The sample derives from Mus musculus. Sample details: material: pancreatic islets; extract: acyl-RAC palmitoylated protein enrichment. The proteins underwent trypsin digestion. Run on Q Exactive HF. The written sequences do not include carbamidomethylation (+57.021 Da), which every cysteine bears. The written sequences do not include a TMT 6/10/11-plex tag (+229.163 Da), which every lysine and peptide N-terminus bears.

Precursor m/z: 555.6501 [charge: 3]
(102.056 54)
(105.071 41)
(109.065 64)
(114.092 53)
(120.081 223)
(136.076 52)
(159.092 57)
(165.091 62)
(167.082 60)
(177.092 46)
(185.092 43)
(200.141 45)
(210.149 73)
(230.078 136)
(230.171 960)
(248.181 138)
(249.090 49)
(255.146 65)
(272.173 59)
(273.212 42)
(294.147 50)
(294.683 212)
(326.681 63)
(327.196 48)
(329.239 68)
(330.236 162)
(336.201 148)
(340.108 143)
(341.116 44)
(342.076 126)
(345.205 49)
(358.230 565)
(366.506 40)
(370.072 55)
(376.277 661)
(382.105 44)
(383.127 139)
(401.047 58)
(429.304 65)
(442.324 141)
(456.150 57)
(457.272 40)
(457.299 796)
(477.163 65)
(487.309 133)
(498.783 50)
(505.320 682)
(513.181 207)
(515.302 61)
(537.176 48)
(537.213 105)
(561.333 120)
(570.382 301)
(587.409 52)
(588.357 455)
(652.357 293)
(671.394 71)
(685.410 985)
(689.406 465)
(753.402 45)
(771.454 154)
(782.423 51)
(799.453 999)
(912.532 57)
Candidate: QVLDNLTM(ox)EK (confidence 99%)
Mods: oxidation on M8 | Theoretical neutral mass: 1663.9221 Da | Share of listed intensity explained: 73% | Cleavages seen: 9 of 9 | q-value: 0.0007 | Organism: Homo sapiens | Residues whose order the peaks leave open: none
What each peak is: 376.277 [y1], 505.320 [y2], 652.357 [y3], 326.681 [y3^2+], 753.402 [y4], 358.230 [b1], 457.299 [b2], 570.382 [b3], 685.410 [b4], 799.453 [b5], 912.532 [b6], 487.309 [y2-H2O], 588.357 [y3-CH4SO], 294.683 [y3-CH4SO^2+], 689.406 [y4-CH4SO], 782.423 [b5-NH3], 330.236 [a1], 429.304 [a2], 771.454 [a5], 230.078 [internal-DN], 249.090 [internal-TM(ox)], 102.056 [Imm-E], 230.171 [cleaved tag]